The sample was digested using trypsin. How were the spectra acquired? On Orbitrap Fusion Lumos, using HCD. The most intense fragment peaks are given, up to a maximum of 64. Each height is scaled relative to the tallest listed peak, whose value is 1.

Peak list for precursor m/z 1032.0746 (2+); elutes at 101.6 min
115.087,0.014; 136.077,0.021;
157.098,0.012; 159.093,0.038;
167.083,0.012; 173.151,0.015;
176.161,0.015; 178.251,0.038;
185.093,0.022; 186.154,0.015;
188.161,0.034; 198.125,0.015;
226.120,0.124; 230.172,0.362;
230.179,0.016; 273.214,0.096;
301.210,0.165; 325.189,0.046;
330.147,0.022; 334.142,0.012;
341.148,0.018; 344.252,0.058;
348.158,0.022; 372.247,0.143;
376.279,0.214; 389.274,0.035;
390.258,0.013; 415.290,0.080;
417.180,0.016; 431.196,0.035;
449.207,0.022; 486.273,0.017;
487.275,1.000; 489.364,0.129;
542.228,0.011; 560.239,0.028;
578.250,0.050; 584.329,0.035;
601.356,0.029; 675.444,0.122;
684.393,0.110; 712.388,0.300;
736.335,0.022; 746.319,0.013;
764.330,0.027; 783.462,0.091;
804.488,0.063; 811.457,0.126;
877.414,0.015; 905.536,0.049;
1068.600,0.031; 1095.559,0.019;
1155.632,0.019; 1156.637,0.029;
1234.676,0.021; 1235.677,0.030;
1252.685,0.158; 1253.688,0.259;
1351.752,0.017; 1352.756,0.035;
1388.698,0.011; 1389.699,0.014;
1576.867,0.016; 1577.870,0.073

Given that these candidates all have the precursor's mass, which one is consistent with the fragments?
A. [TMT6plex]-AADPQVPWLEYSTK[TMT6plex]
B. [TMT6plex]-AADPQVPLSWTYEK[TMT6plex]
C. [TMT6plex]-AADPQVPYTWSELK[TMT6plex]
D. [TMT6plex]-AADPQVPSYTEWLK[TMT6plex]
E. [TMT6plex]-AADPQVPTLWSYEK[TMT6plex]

Select D ([TMT6plex]-AADPQVPSYTEWLK[TMT6plex]). In terms of matched b and y ions, the counts are 11 for A, 11 for B, 12 for C, 17 for D and 11 for E.

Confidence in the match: 0.99
Annotated peaks: 136.077 (Y immonium) | 157.098 (PS-CO internal) | 159.093 (W immonium) | 167.083 (PS-H2O internal) | 185.093 (PS internal) | 198.125 (PQ-CO internal) | 226.120 (PQ internal) | 230.172 (whole tag) | 273.214 (a1) | 301.210 (b1) | 325.189 (PQV internal) | 330.147 (PSY-H2O internal) | 341.148 (DPQ internal) | 344.252 (a2) | 348.158 (PSY internal) | 372.247 (b2) | 376.279 (y1) | 417.180 (TEW internal) | 449.207 (PSYT internal) | 487.275 (b3) | 489.364 (y2) | 578.250 (PSYTE internal) | 584.329 (b4) | 675.444 (y3) | 684.393 (a5) | 712.388 (b5) | 764.330 (PSYTEW internal) | 783.462 (a6) | 804.488 (y4) | 811.457 (b6) | 905.536 (y5) | 1068.600 (y6) | 1155.632 (y7) | 1234.676 (y8-H2O) | 1235.677 (y8-H2O isotope) | 1252.685 (y8) | 1351.752 (y9) | 1388.698 (b11) | 1389.699 (b11 isotope) | 1576.867 (y11)